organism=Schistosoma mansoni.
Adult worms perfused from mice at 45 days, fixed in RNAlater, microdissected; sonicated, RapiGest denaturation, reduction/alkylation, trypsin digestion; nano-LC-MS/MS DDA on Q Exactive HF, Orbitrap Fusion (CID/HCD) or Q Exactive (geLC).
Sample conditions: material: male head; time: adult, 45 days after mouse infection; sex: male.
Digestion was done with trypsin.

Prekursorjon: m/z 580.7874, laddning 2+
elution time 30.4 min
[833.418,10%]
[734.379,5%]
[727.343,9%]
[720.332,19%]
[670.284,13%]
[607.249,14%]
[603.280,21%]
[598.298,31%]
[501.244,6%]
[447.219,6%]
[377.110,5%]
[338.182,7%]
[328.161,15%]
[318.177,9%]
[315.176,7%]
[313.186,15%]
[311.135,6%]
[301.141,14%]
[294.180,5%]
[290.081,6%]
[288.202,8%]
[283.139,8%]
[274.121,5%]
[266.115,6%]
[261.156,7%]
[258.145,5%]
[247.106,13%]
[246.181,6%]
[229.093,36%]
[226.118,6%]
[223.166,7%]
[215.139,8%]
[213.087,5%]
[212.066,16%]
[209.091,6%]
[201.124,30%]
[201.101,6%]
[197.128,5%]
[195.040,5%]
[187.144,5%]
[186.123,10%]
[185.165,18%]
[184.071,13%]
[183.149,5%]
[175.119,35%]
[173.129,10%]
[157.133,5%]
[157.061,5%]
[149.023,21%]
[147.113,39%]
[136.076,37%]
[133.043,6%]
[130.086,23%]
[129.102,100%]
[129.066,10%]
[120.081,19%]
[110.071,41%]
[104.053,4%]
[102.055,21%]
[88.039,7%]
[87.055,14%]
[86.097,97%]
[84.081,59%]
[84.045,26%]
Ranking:
1. NNVILC(cam)EGNK	99%
Mods: carbamidomethylation on C6; Chemical formula: C47H81N15O17S; Monoisotopic mass: 1159.5656 Da; Precursor error: -4.6 ppm; Intensity explained: 50%; Bond coverage: 8 of 9; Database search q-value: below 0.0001
Explained peaks:
84.05: imm E-H2O
84.08: imm K-NH3
86.10: imm L/I
87.06: a1
102.06: imm E
129.10: y1-H2O
130.09: y1-NH3
133.04: imm C(cam)
147.11: y1
212.07: b2-NH3
229.09: b2
261.16: y2
311.14: b3-NH3
318.18: y3
328.16: b3
447.22: y4
607.25: y5
720.33: y6
833.42: y7